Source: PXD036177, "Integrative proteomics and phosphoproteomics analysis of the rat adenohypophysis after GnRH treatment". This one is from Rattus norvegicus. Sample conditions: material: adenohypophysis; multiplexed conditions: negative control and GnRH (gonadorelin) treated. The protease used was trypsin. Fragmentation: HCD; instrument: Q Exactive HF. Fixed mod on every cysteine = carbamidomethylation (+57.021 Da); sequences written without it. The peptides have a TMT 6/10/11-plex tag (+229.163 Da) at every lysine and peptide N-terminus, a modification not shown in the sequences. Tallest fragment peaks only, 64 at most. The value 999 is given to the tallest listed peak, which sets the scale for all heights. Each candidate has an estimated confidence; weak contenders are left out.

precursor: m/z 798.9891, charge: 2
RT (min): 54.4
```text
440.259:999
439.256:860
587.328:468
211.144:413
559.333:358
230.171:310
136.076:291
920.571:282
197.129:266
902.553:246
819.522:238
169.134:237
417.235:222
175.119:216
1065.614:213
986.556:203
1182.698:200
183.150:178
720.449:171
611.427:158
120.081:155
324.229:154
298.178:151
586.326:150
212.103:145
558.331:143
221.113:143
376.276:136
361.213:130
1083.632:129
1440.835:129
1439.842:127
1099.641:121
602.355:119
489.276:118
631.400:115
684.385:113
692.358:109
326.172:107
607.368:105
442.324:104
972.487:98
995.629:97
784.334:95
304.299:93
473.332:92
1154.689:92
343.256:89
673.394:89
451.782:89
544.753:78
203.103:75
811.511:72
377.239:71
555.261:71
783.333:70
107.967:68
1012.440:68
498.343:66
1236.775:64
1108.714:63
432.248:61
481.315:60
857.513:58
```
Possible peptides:
1. MQLALAEIPLLR 90%
Chemical formula: C70[13C]4H130N17[15N]O18S; Calculated mass: 1595.9636 Da; Precursor error: +0.0 ppm; Bonds covered: 9 of 11; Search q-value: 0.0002; Order not shown by the fragments: P9-L11
Annotation: 230.171 whole tag; 175.119 y1+; 986.556 b7+; 611.427 y5+; 361.213 b1+; 1099.641 b8+; 602.355 b3+; 489.276 b2+; 995.629 y9+; 673.394 b4+; 811.511 y7+; 498.343 y4+; 1236.775 y11+; 1108.714 y10+; 481.315 y4-NH3+; 857.513 b6+